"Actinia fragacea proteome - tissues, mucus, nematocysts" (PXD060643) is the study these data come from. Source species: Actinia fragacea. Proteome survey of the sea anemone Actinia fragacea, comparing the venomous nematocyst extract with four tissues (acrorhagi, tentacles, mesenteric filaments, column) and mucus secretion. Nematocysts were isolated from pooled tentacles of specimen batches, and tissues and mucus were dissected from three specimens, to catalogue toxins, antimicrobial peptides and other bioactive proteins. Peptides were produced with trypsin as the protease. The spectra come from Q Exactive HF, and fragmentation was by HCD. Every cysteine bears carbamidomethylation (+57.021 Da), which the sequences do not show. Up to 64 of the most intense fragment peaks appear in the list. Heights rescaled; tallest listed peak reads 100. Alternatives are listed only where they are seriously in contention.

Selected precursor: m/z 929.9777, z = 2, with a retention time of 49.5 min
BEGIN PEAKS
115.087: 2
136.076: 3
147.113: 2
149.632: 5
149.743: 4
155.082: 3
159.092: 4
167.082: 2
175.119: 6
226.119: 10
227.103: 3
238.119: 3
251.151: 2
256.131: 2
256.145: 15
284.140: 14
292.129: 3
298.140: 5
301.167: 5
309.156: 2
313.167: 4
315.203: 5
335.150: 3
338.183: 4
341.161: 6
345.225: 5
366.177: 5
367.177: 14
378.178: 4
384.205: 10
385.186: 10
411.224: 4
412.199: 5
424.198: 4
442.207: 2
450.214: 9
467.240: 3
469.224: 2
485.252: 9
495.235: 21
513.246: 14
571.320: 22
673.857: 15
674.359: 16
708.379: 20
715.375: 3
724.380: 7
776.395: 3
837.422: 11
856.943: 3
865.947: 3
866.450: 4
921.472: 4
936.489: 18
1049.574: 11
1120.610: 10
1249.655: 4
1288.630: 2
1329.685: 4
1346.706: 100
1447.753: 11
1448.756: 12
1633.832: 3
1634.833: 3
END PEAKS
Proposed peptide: AGPWTPEAIVEHPEAVR (confidence 99%)
Monoisotopic mass: 1857.9373 Da
Bonds covered: 13 of 16
Source protein: Betaine--homocysteine S-methyltransferase 1-like (LOC116294619, A0A6P8HSE7)
Location: 35-51
Precursor neutral mass: 1857.941 Da
Residues the ladder does not order: A1-G2, P13-E14, A15-V16
Fragment matches: internal-GP 155.082, immonium W 159.092, y1 175.119, b3 226.119, internal-PE 227.103, internal-PW-CO 256.145, internal-PW 284.140, internal-PEA 298.140, internal-GPW 341.161, y3 345.225, internal-VEH 366.177, internal-PWT-H2O 367.177, a4 384.205, internal-PWT 385.186, internal-PEAI 411.224, b4 412.199, internal-GPWT 442.207, a5 485.252, b5-H2O 495.235, b5 513.246, y5 571.320, y12++ 673.857, y12++ isotope 674.359, y6 708.379, y13-H2O++ 715.375, y13++ 724.380, y7 837.422, y15-H2O++ 856.943, y15++ 865.947, y15++ isotope 866.450, y8 936.489, y9 1049.574, y10 1120.610, y11 1249.655, b12 1288.630, y12-NH3 1329.685, y12 1346.706, y13 1447.753, y13 isotope 1448.756, y14 1633.832, y14 isotope 1634.833